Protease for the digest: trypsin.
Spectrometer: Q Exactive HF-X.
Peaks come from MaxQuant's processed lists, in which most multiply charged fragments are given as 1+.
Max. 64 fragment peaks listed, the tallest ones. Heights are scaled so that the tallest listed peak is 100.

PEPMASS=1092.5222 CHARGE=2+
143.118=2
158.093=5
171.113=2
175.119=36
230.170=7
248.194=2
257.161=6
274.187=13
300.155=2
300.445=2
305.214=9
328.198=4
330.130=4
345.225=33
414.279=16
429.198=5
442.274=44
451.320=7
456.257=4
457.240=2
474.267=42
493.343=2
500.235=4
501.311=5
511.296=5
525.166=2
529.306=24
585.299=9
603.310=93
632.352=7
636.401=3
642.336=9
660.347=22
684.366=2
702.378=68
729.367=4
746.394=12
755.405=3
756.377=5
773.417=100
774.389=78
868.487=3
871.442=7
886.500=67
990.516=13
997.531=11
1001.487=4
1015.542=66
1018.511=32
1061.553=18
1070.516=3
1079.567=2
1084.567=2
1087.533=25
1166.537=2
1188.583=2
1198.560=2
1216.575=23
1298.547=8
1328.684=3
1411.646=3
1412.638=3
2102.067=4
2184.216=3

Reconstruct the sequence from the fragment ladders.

Precursor (2+) at m/z 1092.5222: neutral mass 2183.030 Da.

y ions read from the C-terminal end; the starting point is water plus a proton (19.018):
y1 175.119: +156.101 = R
y2 274.187: +99.068 = V
y3 345.225: +71.038 = A
y4 474.267: +129.042 = E
y5 603.310: +129.043 = E
y6 702.378: +99.068 = V
y7 773.417: +71.039 = A
y8 886.500: +113.083 = L/I
y9 1015.542: +129.042 = E
y10 1166.537: +150.995 = C(+47.98)
Step from the final y ion to the whole peptide (MH+): 1017.50 = an unassigned stretch

Series: b; read from: N-terminus; start: a proton (1.007):
b1 442.274: +441.267 = H with the terminal +304.21
b2 529.306: +87.032 = S
b3 660.347: +131.041 = M
b4 774.389: +114.042 = N
b5 871.442: +97.053 = P
b6 1018.511: +147.069 = F
b(n) 1298.547: +280.036 = an unassigned stretch

Record: peptide (tmtpro)-HSMNPFC(triox)EIAVEEAVR, matched; mass 2183.031 Da, calculated. The steps do not tell L from I, so the letters chosen there are not shown by the ladders.

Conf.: very likely
Fragment ions: 143.118 = internal AV-CO; 158.093 = y1-NH3; 171.113 = internal AV; 175.119 = y1; 257.161 = y2-NH3; 274.187 = y2; 300.155 = internal AVE; 305.214 = intact tag; 328.198 = y3-NH3; 330.130 = internal EEA; 345.225 = y3; 414.279 = a1; 429.198 = internal AVEE; 442.274 = b1; 456.257 = y4-H2O; 457.240 = y4-NH3; 474.267 = y4; 501.311 = a2; 511.296 = b2-H2O; 525.166 = internal PFC(triox)E; 529.306 = b2; 585.299 = y5-H2O; 603.310 = y5; 632.352 = a3; 642.336 = b3-H2O; 660.347 = b3; 684.366 = y6-H2O; 702.378 = y6; 746.394 = a4; 755.405 = y7-H2O; 756.377 = b4-H2O; 773.417 = y7; 774.389 = b4; 868.487 = y8-H2O; 871.442 = b5; 886.500 = y8; 990.516 = a6; 997.531 = y9-H2O; 1001.487 = b6-NH3; 1015.542 = y9; 1018.511 = b6; 1166.537 = y10; 1298.547 = b8